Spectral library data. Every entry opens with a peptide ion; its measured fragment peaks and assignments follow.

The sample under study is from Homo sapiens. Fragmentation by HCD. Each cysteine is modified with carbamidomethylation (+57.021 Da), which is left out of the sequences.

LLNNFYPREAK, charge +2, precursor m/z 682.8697
120.081=16 [imm(F)] 129.103=10 [y1-H2O] 130.087=9 [y1-NH3] 136.076=12 [imm(Y)] 147.113=16 [y1] 199.181=96 [a2] 218.150=14 [y2] 227.175=55 [b2] 228.135=9 [internal LN] 229.093=21 [internal NN]
251.152=10 341.219=16 [b3] 376.157=13 512.767=12 [y8 2+] 561.280=13 569.786=37 [y9 2+] 600.347=81 [y5] 602.332=9 [b5] 617.819=12 [y10-NH3 2+] 626.325=24 [y10 2+]
631.816=11 674.354=21 [parent-NH3 2+] 674.856=21 [parent-NH3 2+ M+1] 763.411=61 [y6] 894.455=21 910.479=54 [y7] 976.537=17 1024.519=44 [y8] 1121.533=22 [y9-NH3] 1138.564=100 [y9]
1149.541=12 1162.633=8 1251.641=14 [y10] 1252.670=9
Posterior probability: 99%

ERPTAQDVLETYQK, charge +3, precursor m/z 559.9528
129.102=14 [y1-H2O] 130.086=5 [y1-NH3] 136.075=13 [imm(Y)] 147.112=12 [y1] 155.118=22 185.165=4 187.107=8 203.121=29 215.138=7 [internal LE-CO] 231.115=5
237.123=5 [internal TY-CO] 243.133=6 [internal LE] 244.092=6 [internal QD] 244.165=20 257.161=8 [y2-H2O] 258.144=14 [y2-NH3] 260.196=6 265.117=4 [internal TY] 268.141=4 [b2-H2O] 269.121=10 [b2-NH3]
272.170=4 275.170=11 [y2] 278.149=4 [b5 2+] 286.151=11 [b2] 292.128=7 [internal YQ] 300.155=9 326.169=4 [internal LET-H2O] 342.176=7 [b6 2+] 344.178=5 [internal LET] 357.247=4
390.684=4 [b7-H2O 2+] 393.174=5 [internal TYQ] 399.690=8 [b7 2+] 435.224=5 438.235=13 [y3] 439.233=4 449.223=8 [b8 2+] 466.239=14 [b4-H2O] 484.247=7 [b4] 513.229=7 [internal PTAQD]
527.293=7 [a5] 536.268=5 537.277=15 [b5-H2O] 539.281=27 [y4] 541.333=7 555.288=22 [b5] 572.312=6 650.313=10 [y5-H2O] 665.336=4 [b6-H2O] 668.324=37 [y5]
673.351=8 683.343=14 [b6] 732.392=5 764.381=4 [y6-NH3] 780.362=6 [b7-H2O] 781.410=57 [y6] 788.377=7 798.372=100 [b7] 880.469=10 [y7] 891.383=39
897.441=23 [b8] 898.433=8 995.504=13 [y8] 1022.421=11
Posterior probability: 99%

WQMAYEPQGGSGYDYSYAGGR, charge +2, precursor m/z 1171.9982
136.076=14 [imm(Y)] 159.092=35 [imm(W)] 170.061=6 175.120=5 [y1] 187.087=5 204.114=11 260.107=7 [internal QM] 289.163=12 [y3] 293.115=11 [internal YE] 298.120=30 [b2-NH3]
315.147=62 [b2] 331.146=9 [internal QMA] 360.200=14 [y4] 364.151=5 [internal AYE] 366.150=11 [internal MAY] 376.153=4 426.178=4 429.162=4 [b3-NH3] 444.189=5 446.187=24 [b3]
449.188=4 475.220=4 477.182=6 478.206=4 483.172=5 495.193=12 [internal MAYE] 500.199=6 [b4-NH3] 517.225=13 [b4] 523.267=10 [y5] 536.236=5
539.216=4 606.226=4 610.296=17 [y6] 623.251=5 635.269=5 638.287=6 646.266=5 [y13-H2O 2+] 652.295=6 [a5] 680.289=9 [b5] 681.282=6
759.318=4 [y15-NH3 2+] 762.305=4 767.833=20 [y15 2+] 773.362=28 [y7] 792.310=7 [b6-NH3] 809.334=12 [b6] 888.383=11 [y8] 1108.480=12 [y10] 1124.461=5 1125.457=5
1163.628=4 1195.518=6 [y11] 1252.531=11 [y12] 1309.545=18 [y13] 1437.615=4 [y14] 1438.600=4 1517.654=5 [y15-NH3] 1534.663=100 [y15] 1645.693=7 [y16-H2O] 1663.706=17 [y16]
1826.762=12 [y17] 1897.800=6 [y18] 2029.888=8 2030.866=4
Posterior probability: 99%

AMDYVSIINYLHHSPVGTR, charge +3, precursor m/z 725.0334
110.072=6 [imm(H)] 127.086=55 136.075=16 [imm(Y)] 173.128=6 [internal SI-CO] 175.090=48 [a2] 175.118=6 [y1] 201.123=6 [internal SI] 203.084=28 [b2] 228.134=6 [internal IN] 235.144=8 [internal YV-CO]
247.074=11 [internal MD] 251.102=25 [internal DY-CO] 263.138=6 [internal YV] 279.097=22 [internal DY] 282.181=4 318.111=67 [b3] 333.188=5 [y3] 372.157=4 378.166=13 [internal DYV] 391.197=7 [internal INY]
410.139=7 [internal MDY] 436.152=4 445.732=5 [y8 2+] 446.236=6 447.187=6 449.200=7 453.178=22 [a4] 465.198=4 [internal DYVS] 481.173=13 [b4] 529.310=24 [y5]
552.246=7 [a5] 560.269=5 573.299=4 580.243=4 [b5] 583.805=7 [y10 2+] 591.309=5 616.339=39 [y6] 640.826=15 [y11 2+] 641.330=15 [y11 2+ M+1] 688.870=4
697.368=34 [y12 2+] 753.398=45 [y7] 753.912=16 [y13 2+] 788.420=7 [y14-H2O 2+] 788.923=12 [y14-H2O 2+ M+1] 797.426=89 [y14 2+] 797.927=100 [y14 2+ M+1] 808.414=8 838.450=5 [y15-NH3 2+] 841.455=6
846.961=40 [y15 2+] 847.461=46 [y15 2+ M+1] 890.456=41 [y8] 928.491=18 [y16 2+] 976.993=4 [y17-H2O 2+] 977.491=8 [y17-NH3 2+] 978.510=9 986.004=34 [y17 2+] 986.508=46 [y9-NH3] 1003.541=20 [y9]
1065.550=5 1166.592=9 1280.641=15 [y11] 1393.725=10 [y12]
Posterior probability: 99%

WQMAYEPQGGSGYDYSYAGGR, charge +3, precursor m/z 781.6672
115.087=19 136.076=70 [imm(Y)] 159.092=38 [imm(W)] 175.120=25 [y1] 183.150=11 193.098=9 198.124=9 [internal PQ-CO] 200.140=18 204.114=13 211.145=10
226.120=52 [internal PQ] 228.135=11 251.104=10 [internal YS] 283.142=13 [internal PQG] 289.163=33 [y3] 293.114=14 [internal YE] 298.120=28 [b2-NH3] 315.147=53 [b2] 325.189=24 331.146=9 [internal QMA]
331.222=12 337.153=13 340.163=9 [internal PQGG] 360.200=38 [y4] 366.151=12 [internal MAY] 446.187=21 [b3] 495.193=15 [internal MAYE] 500.202=9 [b4-NH3] 517.226=18 [b4] 523.265=51 [y5]
571.299=18 571.632=22 603.650=19 610.297=80 [y6] 619.289=8 629.996=13 630.331=17 635.999=56 646.270=8 [y13-H2O 2+] 680.288=16 [b5]
681.280=11 750.319=13 758.827=16 [y15-H2O 2+] 759.323=21 [y15-NH3 2+] 762.309=21 767.835=69 [y15 2+] 773.360=83 [y7] 792.304=12 [b6-NH3] 809.332=36 [b6] 856.445=15
888.388=100 [y8] 896.469=10 904.970=12 944.492=23 953.496=35 1050.057=9 1051.455=30 [y9] 1058.570=9 1108.475=48 [y10] 1195.507=20 [y11]
1252.524=19 [y12] 1291.538=9 [y13-H2O] 1292.540=11 [b12] 1309.550=64 [y13]
Posterior probability: 99%